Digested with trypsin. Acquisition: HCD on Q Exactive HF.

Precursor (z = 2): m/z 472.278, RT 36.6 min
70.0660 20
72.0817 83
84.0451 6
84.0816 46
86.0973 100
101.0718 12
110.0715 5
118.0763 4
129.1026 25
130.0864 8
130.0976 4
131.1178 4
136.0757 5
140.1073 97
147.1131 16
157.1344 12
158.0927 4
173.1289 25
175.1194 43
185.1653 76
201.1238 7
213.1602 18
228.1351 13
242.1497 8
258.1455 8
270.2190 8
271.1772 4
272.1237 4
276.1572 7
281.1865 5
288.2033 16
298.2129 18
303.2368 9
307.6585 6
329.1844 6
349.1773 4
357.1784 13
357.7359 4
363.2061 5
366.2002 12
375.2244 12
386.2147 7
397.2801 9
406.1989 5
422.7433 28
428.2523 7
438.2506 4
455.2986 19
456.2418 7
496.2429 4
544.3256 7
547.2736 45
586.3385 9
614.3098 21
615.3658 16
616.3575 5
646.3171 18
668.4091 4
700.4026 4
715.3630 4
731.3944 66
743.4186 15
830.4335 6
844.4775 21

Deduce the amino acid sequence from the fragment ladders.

The precursor ion (m/z 472.278, charge 2+) has a neutral mass of 942.541 Da.

Start at 19.018 (water plus a proton) and follow the y series from the C-terminus:
y1 147.1131: +128.0953 = K
y2 276.1572: +129.0441 = E
y3 375.2244: +99.0672 = V
y5 547.2736: +172.0492 = tentatively D + G, order unknown
y ion 731.3944: +184.1208 = tentatively A + L/I, order unknown
y ion 844.4775: +113.0831 = L/I
MH+ minus the last y ion: 99.07 = V

b ladder, read from the N-terminal end, beginning with a proton (1.007):
b2 213.1602: +212.1529 = tentatively L/I + V, order unknown
b ion 397.2801: +184.1199 = tentatively A + L/I, order unknown

Putting the steps together: VL{184.1199}{172.0492}VEK. This is not a full sequence. L is written for L/I.

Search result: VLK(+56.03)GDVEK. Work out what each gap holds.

184.1199: K(+56.03), 184.121 by calculation
172.0492: GD, 172.048 by calculation
Peptide mass: 942.539 Da (calculated).

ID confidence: highly likely
Assignments: 72.0817 imm(V), 84.0451 imm(E-H2O), 84.0816 imm(K-NH3), 86.0973 imm(L/I), 129.1026 y1-H2O, 130.0864 y1-NH3, 147.1131 y1, 185.1653 a2, 213.1602 b2, 242.1497 internal-K(+56.03)G, 258.1455 y2-H2O, 270.2190 internal-LK(+56.03)-CO, 272.1237 internal-GDV, 276.1572 y2, 298.2129 internal-LK(+56.03), 357.1784 internal-K(+56.03)GD, 366.2002 y6++, 375.2244 y3, 397.2801 b3, 422.7433 y7++, 547.2736 y5, 731.3944 y6, 844.4775 y7